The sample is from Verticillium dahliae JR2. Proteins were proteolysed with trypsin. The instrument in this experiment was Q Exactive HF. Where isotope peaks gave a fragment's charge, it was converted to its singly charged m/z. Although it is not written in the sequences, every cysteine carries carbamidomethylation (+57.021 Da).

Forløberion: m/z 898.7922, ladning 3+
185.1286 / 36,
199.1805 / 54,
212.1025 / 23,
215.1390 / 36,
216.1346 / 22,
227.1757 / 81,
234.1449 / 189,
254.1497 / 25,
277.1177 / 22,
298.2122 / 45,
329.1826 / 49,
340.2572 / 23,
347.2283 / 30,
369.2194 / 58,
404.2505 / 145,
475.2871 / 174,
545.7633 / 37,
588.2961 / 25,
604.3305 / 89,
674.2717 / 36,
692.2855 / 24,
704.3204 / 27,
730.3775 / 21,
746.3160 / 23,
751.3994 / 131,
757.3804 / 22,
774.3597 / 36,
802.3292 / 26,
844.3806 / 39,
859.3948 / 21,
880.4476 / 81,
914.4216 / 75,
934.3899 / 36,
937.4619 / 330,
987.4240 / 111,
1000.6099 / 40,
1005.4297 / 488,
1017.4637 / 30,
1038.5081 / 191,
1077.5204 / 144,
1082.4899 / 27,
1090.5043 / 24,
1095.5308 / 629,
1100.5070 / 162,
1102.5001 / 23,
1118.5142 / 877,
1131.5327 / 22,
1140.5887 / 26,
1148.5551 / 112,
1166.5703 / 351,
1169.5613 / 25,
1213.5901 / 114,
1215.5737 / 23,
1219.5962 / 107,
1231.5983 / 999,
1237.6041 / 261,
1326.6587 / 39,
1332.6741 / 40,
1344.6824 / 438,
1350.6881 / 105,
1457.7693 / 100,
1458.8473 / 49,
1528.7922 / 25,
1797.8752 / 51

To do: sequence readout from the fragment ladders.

From precursor m/z 898.7922 and charge 3+, the neutral mass comes to 2693.355 Da.

y series read C-terminus first; origin at water plus a proton (19.018):
y2 234.1449: +215.1271 = a gap that may be K + S (this step gives no order)
y3 347.2283: +113.0834 = L/I
y4 404.2505: +57.0222 = G
y5 475.2871: +71.0366 = A
y6 604.3305: +129.0434 = E
y7 751.3994: +147.0689 = F
y8 880.4476: +129.0482 = E
y9 937.4619: +57.0143 = G
y10 1038.5081: +101.0462 = T
y11 1095.5308: +57.0227 = G
y12 1166.5703: +71.0395 = A
y13 1237.6041: +71.0338 = A
y14 1350.6881: +113.0840 = L/I
MH+ minus the last y ion: 1343.67 = unidentified residues

In the b series, reading runs from the N-terminus and begins at a proton (1.007):
b2 215.1390: +214.1317 = a gap that may be L/I + T (this step gives no order)
b 588.2961: +373.1571 = unidentified residues
b 774.3597: +186.0636 = a gap that may be W, or A + D, or E + G (this step gives no order)
b 934.3899: +160.0302 = C(+57.02)
b 1005.4297: +71.0398 = A
b 1118.5142: +113.0845 = L/I
b 1231.5983: +113.0841 = L/I
b 1344.6824: +113.0841 = L/I
b 1457.7693: +113.0869 = L/I
b 1528.7922: +71.0229 = A

So far the sequence reads [214.1317 Da][373.1571 Da][186.0636 Da]CALLLLAAGTGEFEAGL[215.1271 Da], with masses in place of the unread parts. Each L may be isoleucine.

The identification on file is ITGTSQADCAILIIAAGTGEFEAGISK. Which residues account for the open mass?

Gap 214.1317 -> IT (214.132)
Gap 373.1571 -> GTSQ (373.160)
Gap 186.0636 -> AD (186.064)
Gap 215.1271 -> SK (215.127)
The peptide's calculated mass is 2693.358 Da.

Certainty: 99%
Labelled peaks:
1231.60	b(12)
1118.51	b(11)
1095.53	y(11)
1005.43	b(10)
1344.68	b(13)
1166.57	y(12)
937.46	y(9)
1237.60	y(13)
1038.51	y(10)
234.14	y(2)
475.29	y(5)
1100.51	b(11)-18
404.25	y(4)
1077.52	y(11)-18
751.40	y(7)
1213.59	b(12)-18
1148.56	y(12)-18
987.42	b(10)-18
1219.60	y(13)-18
1350.69	y(14)
1457.77	b(14)
604.33	y(6)
227.18	internal-IL
880.45	y(8)
199.18	internal-IL-28
329.18	internal-AGIS
298.21	internal-AIL
1332.67	y(14)-18
774.36	b(8)
185.13	internal-AI
215.14	b(2)
934.39	b(9)
347.23	y(3)
588.30	b(6)
1528.79	b(15)
254.15	b(3)-18
340.26	internal-ILI
216.13	y(2)-18
277.12	internal-EF